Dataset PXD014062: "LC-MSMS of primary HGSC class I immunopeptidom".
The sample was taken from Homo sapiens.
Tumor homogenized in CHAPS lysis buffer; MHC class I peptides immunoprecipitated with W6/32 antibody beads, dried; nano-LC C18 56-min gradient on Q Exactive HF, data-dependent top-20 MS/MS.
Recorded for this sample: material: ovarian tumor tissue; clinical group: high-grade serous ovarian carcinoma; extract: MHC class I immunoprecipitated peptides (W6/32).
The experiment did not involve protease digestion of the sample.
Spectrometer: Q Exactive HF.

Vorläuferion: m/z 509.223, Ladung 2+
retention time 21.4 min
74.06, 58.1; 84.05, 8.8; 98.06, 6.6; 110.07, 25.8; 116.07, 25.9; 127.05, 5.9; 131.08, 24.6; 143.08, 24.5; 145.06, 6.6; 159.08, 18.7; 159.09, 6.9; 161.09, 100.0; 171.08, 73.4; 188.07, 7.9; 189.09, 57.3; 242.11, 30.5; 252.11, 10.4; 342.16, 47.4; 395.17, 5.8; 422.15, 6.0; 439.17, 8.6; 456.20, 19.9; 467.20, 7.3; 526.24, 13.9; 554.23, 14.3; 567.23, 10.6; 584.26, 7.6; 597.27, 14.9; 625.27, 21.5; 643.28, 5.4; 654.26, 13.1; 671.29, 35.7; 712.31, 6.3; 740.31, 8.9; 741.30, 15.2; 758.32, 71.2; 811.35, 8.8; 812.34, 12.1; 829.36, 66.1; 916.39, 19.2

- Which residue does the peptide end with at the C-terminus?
  W = tryptophan.

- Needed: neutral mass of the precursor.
  1016.431 Da, which is the difference m/z − 1.00728 multiplied by 2.

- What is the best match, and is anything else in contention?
  TSASSQNHW
Est. probability: 99%

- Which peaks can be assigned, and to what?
  74.06 = a1, 84.05 = imm. Q-NH3, 110.07 = imm. H, 131.08 = internal-SA-CO, 159.08 = internal-SA, 159.09 = imm. W, 161.09 = a2, 171.08 = b2-H2O, 189.09 = b2, 242.11 = b3-H2O, 252.11 = internal-NH, 342.16 = y2, 439.17 = y3-NH3, 456.20 = y3, 467.20 = internal-SQNH, 567.23 = y4-NH3, 584.26 = y4, 654.26 = y5-NH3, 671.29 = y5, 740.31 = y6-H2O, 741.30 = y6-NH3, 758.32 = y6, 811.35 = y7-H2O, 812.34 = y7-NH3, 829.36 = y7, 916.39 = y8

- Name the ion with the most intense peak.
  The peak at m/z 161.09 is assigned to a2, which represents the first 2 residues (TS), charge 1+, minus CO.

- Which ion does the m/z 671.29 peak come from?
  The ion observed at m/z 671.29 is y5. It represents the last 5 residues (SQNHW), charge 1+.

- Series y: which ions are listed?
  y2, y3, y4, y5, y6, y7 and y8.

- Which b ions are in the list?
  b2.